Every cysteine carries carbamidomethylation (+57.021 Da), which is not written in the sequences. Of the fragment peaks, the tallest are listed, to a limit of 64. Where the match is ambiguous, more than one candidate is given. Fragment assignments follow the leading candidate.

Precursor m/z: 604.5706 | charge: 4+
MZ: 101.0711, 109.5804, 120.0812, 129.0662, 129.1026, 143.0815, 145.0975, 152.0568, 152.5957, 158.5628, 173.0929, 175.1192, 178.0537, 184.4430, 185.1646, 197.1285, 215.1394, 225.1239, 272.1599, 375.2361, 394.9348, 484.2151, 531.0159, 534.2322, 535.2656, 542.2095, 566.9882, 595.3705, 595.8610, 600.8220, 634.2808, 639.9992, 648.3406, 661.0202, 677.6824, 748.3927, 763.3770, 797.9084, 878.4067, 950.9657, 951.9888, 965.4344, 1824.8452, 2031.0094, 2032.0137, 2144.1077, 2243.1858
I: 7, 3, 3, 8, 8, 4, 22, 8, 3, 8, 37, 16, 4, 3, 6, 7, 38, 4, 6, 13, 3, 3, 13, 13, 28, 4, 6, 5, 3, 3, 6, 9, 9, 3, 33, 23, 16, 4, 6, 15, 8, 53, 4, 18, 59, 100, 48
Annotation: 175.1192 = y(1) +R, 2031.0094 = y(19), 677.6824 = y(19)+++, 2144.1077 = y(20) +I, 2243.1858 = y(21) +V, 748.3927 = y(21)+++, 173.0929 = b(2) +TA, 272.1599 = b(3) +V, 145.0975 = a(2), 143.0815 = internal AA, 101.0711 = immonium Q
Best match: TAVINAASGRQTVDEALKDAQTR (60%) or another sequence or form (40%)

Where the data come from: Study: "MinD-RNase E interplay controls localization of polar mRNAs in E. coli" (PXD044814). The sample originates from Escherichia coli. Experimental condition: strain: chi1488 (minicell-producing); material: minicells (cell poles); extract: anti-GFP pull-down of MS2-GFP-bound RNA, on-bead tryptic digest. Digestion of the proteins employed trypsin. Data were collected on Q Exactive Plus. Where isotope peaks gave a fragment's charge, it was converted to its singly charged m/z.